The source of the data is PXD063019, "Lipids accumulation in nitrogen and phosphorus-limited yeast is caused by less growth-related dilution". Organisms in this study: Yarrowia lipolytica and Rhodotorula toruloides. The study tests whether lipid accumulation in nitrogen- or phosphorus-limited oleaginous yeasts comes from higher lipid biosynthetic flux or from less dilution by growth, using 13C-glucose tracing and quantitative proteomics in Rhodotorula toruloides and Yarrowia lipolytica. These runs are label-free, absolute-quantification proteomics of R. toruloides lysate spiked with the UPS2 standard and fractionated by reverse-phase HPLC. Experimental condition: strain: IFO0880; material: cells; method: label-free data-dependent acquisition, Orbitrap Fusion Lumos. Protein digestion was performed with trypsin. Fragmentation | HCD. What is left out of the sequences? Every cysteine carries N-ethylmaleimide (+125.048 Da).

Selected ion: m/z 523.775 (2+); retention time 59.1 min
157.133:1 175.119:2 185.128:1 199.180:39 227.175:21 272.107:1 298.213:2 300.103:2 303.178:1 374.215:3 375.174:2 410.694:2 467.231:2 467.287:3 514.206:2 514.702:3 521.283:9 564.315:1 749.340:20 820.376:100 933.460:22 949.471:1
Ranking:
1. ILACFAQR (confidence 0.99)
PTMs: only the fixed ones; Elemental formula: C47H75N13O12S; Monoisotopic mass: 1045.5379 Da; Explained intensity: 96%; Precursor neutral mass: 1045.535 Da; Order not shown by the fragments: none
Identified fragments:
175.119 → y(1)
303.178 → y(2)
374.215 → y(3)
521.283 → y(4)
749.340 → y(5)
375.174 → y(5)^2
820.376 → y(6)
410.694 → y(6)^2
933.460 → y(7)
467.231 → y(7)^2
227.175 → b(2)
298.213 → b(3)
199.180 → a(2)
157.133 → internal LA-CO
185.128 → internal LA
272.107 → internal AC-CO
300.103 → internal AC